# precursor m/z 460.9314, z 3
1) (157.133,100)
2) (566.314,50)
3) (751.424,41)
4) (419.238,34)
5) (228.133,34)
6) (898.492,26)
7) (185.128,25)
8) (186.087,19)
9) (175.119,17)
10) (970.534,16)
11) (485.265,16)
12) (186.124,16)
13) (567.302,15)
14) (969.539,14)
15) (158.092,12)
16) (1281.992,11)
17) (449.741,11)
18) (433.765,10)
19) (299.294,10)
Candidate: ALLNAFK[+57.0215]FPFR, probability 90%
Modified residues: carbamidomethylation on K7; Explained intensity: 87%; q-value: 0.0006; Protein: Large ribosomal subunit protein uL5 (rplE, Q1LI49); Observed mass: 1379.772 Da; Order taken from the database: A1-L2, L3-N4, P9-F10
Interpreted peaks: 157.133 a2, 158.092 y1-NH3, 175.119 y1, 185.128 b2, 186.087 internal NA, 228.133 internal LN, 419.238 y3, 449.741 y6^2, 485.265 y7^2, 566.314 y4, 751.424 y5, 898.492 y6, 969.539 y7, 970.534 y7 13C

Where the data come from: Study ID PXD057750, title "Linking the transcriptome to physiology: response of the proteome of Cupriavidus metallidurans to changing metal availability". Organism of origin: Cupriavidus metallidurans CH34. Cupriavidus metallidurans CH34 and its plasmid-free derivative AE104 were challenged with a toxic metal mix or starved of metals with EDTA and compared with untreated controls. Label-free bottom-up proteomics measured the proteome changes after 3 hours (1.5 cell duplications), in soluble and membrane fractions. Sample conditions: medium: Tris-buffered mineral salt medium with sodium gluconate. The proteins underwent trypsin digestion. Instrument and fragmentation method: Orbitrap Exploris 480, HCD.